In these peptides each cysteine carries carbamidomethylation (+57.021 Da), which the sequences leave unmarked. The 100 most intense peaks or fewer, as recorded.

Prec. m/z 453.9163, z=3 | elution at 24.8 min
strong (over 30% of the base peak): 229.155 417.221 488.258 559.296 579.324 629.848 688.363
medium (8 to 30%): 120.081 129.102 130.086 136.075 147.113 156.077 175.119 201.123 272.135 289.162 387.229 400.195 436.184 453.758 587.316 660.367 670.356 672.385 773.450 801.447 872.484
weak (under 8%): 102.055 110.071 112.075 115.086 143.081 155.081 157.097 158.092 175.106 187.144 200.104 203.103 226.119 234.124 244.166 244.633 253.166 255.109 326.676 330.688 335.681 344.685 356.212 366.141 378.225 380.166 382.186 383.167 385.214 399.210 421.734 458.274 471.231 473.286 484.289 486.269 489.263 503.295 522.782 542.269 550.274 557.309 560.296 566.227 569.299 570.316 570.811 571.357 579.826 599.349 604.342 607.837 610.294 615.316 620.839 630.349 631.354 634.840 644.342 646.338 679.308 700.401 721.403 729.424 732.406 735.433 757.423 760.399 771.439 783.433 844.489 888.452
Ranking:
1. TTIRDTLAAQNR (almost certain, 99%)
Cleavages seen: 11 of 11
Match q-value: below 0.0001
Source protein: ABC transporter G member 7 (KIW84_065945, A0A9D5A819)
Location: 759-770
Species: Pisum sativum
Precursor neutral mass: 1358.727 Da
Stretches of unproven order: none
Peak labels: 115.086: int. AA-CO | 143.081: int. AA | 158.092: y1-NH3 | 175.106: a2 | 175.119: y1 | 200.104: int. AQ | 203.103: b2 | 244.633: y4++ | 272.135: y2-NH3 | 289.162: y2 | 335.681: b6-H2O++ | 344.685: b6++ | 399.210: y3-H2O | 400.195: y3-NH3 | 417.221: y3 | 471.231: y4-NH3 | 486.269: int. TIRD | 488.258: y4 | 489.263: y4 13C | 522.782: y9++ | 542.269: y5-NH3 | 559.296: y5 | 560.296: y5 13C | 569.299: b5-H2O | 570.316: y10-H2O++ | 579.324: y10++ | 579.826: y10++ 13C | 587.316: b5 | 620.839: y11-H2O++ | 629.848: y11++ | 630.349: y11++ 13C | 660.367: a6 | 670.356: b6-H2O | 672.385: y6 | 688.363: b6 | 773.450: a7 | 783.433: b7-H2O | 801.447: b7 | 844.489: a8 | 872.484: b8 | 888.452: y8

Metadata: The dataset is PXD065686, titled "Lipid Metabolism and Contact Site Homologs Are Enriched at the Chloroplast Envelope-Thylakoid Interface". The sample is from Lathyrus oleraceus. Experimental condition: material: chloroplast membrane fraction; extract: sucrose gradient membrane fraction, in-gel tryptic digest. enzyme=trypsin. Instrument of acquisition: Orbitrap Eclipse.